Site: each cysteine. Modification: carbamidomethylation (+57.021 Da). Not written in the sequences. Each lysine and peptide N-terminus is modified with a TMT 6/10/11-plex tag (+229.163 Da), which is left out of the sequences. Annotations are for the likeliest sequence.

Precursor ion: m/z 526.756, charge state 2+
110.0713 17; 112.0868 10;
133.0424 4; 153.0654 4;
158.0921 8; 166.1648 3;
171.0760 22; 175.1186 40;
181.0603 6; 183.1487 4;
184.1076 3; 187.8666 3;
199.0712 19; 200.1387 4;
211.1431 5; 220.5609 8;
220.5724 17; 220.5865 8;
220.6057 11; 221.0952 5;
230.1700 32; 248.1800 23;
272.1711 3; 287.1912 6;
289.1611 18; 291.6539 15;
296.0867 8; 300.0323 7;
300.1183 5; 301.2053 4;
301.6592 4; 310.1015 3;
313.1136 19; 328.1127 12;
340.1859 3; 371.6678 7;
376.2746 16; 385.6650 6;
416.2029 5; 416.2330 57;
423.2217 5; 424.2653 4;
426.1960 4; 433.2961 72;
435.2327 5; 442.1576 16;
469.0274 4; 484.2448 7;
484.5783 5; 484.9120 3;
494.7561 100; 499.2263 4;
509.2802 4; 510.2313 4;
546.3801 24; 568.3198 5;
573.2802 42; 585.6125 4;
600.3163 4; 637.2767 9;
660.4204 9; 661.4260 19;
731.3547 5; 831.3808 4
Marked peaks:
parent-64^2+: 494.7561
b2: 416.2330
y5-64: 573.2802
y1: 175.1186
cleaved tag: 230.1700
immonium R-17: 112.0868
y5: 637.2767
y1-17: 158.0921
b5: 731.3547
b4: 600.3163
b1: 301.2053
Candidate: ADPSMM(ox)R
Certainty: probable, 90%
Close rivals: ADPSM(ox)MR (unlikely, 5%)
Cleavages seen: 5 of 6
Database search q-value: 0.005

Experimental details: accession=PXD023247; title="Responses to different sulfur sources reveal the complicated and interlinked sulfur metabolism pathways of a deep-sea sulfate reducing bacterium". In terms of species, the sample is from Oceanidesulfovibrio marinus. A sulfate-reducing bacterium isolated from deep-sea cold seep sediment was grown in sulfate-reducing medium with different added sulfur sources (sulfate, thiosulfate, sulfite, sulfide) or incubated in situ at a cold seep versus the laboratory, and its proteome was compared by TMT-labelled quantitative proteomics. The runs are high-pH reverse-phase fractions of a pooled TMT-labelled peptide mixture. The sample: run type: fraction series; strain: CS1; material: cells. The proteins underwent trypsin digestion. Spectra were recorded on Q Exactive Plus using HCD fragmentation.